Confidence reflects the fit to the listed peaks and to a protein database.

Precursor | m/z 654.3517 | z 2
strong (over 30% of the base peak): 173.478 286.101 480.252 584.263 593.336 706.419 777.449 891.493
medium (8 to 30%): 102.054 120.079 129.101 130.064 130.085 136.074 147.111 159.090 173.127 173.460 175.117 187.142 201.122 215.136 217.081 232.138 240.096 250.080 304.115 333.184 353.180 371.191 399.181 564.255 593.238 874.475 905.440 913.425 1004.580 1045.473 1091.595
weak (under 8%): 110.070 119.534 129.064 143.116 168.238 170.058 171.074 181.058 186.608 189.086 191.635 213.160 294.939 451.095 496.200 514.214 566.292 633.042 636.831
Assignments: 175.117 is y1, 232.138 is y2, 333.184 is y3, 480.252 is y4, 593.336 is y5, 706.419 is y6, 777.449 is y7, 891.493 is y8, 1004.580 is y9, 1091.595 is y10, 217.081 is b2, 304.115 is b3, 874.475 is y8-NH3, 286.101 is b3-H2O, 399.181 is b4-H2O, 514.214 is b5-NH3, 584.263 is b6-H2O, 102.054 is a1, 189.086 is a2, 173.127 is SI-CO internal, 201.122 is SI internal, 120.079 is imm F
Candidate sequences:
1. ESSINALIFTGR	confident
Formula: C57H94N16O19
Theoretical neutral mass: 1306.6881 Da
Bonds covered: 10 of 11
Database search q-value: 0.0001
Residues whose order the peaks leave open: E1-S2

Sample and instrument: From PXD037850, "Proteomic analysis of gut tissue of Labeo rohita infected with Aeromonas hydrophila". The sample originates from Labeo rohita. Digestion of the proteins employed trypsin. Precursors were fragmented using HCD; instrument: Orbitrap Fusion.